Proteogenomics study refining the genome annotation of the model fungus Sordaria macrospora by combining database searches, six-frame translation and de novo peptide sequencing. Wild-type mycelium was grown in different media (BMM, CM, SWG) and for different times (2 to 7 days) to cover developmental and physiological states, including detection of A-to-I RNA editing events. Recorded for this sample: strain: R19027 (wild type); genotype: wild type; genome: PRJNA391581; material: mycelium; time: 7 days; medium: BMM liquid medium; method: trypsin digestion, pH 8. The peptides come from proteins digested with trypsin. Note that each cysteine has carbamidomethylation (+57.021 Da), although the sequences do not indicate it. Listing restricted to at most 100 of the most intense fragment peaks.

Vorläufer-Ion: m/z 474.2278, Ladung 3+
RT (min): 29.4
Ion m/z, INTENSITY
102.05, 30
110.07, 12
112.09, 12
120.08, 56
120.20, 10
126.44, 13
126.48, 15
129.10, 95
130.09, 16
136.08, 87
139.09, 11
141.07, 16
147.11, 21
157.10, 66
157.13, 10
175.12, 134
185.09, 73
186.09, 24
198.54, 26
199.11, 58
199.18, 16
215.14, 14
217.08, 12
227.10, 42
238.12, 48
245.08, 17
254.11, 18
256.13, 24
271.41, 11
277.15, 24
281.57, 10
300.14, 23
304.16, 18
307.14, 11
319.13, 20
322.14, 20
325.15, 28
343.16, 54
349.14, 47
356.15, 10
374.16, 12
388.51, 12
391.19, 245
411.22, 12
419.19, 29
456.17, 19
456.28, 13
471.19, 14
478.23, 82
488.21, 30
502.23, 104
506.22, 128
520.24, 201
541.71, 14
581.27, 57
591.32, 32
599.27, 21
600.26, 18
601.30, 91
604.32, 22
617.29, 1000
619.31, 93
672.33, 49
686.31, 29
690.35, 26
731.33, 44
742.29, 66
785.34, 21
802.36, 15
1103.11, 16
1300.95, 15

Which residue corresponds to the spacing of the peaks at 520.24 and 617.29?
The residue mass of proline (P) is 97.05, which matches the gap of 97.05.

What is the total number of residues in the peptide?
Its length is 13 residues.

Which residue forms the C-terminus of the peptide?
R = arginine.

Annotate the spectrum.
ion	m/z
y1+	175.12
y2+	304.16
y3+	391.19
y4+	520.24
y5+	617.29
y6+	731.33
y7+	802.36
b2+	185.09
b4+	343.16
b5+	506.22
b6+	619.31
b7+	690.35
y3-NH3+	374.16
y4-H2O+	502.23
y5-H2O+	599.27
y5-NH3+	600.26
y5-H2O++	300.14
y7-NH3+	785.34
b3-H2O+	254.11
b4-H2O+	325.15
b5-H2O+	488.21
b6-H2O+	601.30
b7-H2O+	672.33
a2+	157.10
a5+	478.23
a6+	591.32
int. AN	186.09
int. PE-CO	199.11
int. ES	217.08
int. PE	227.10
int. PSA-H2O	238.12
int. PSA	256.13
int. YL	277.15
int. SAY	322.14
int. PSAY	419.19
immonium E	102.05
immonium R-NH3	112.09
immonium Y	136.08

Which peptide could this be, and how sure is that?
SPSAYLANPESER [0.99]